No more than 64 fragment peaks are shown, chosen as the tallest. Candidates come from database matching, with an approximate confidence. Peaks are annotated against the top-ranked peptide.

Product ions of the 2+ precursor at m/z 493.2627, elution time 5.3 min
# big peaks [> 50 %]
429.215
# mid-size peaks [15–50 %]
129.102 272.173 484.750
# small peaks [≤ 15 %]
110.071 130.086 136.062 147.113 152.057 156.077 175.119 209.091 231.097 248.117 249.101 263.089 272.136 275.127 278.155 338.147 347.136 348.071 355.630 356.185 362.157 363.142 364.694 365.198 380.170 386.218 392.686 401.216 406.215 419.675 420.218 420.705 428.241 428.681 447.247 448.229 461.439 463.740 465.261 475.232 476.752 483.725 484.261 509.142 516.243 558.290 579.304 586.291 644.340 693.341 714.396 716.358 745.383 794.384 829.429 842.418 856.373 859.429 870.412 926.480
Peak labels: y1 (147.113), y5 (558.290), y6 (714.396), y7 (829.429), b2 (272.136), b3 (428.241), b7^2+ (420.218), y1-18 (129.102), y1-17 (130.086), y7-18^2+ (406.215), b5-17 (579.304), b6-17 (693.341), parent-18^2+ (484.261), parent-17^2+ (484.750)
Peptide candidates:
1) RDRPANEK - 98%
Theoretical neutral mass: 984.5101 Da
Error: +0.8 ppm
Matched intensity: 27%
Cleavages seen: 4 of 7
Source protein: Proline--tRNA ligase (proS, B2UL92)
Taxon: Akkermansia muciniphila
Stretches of unproven order: P4-E7

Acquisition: Biological source: Akkermansia muciniphila ATCC BAA-835. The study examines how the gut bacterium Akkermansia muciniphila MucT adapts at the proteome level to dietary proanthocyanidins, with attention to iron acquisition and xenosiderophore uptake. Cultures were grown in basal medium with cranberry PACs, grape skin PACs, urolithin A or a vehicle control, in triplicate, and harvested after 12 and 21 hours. The sample: strain: MucT (ATCC BAA-835); material: cells; medium: basal medium; treatment: vehicle control; time: 12 h. The digest was prepared with trypsin. MS2 spectra: HCD, acquired on Orbitrap Exploris 480.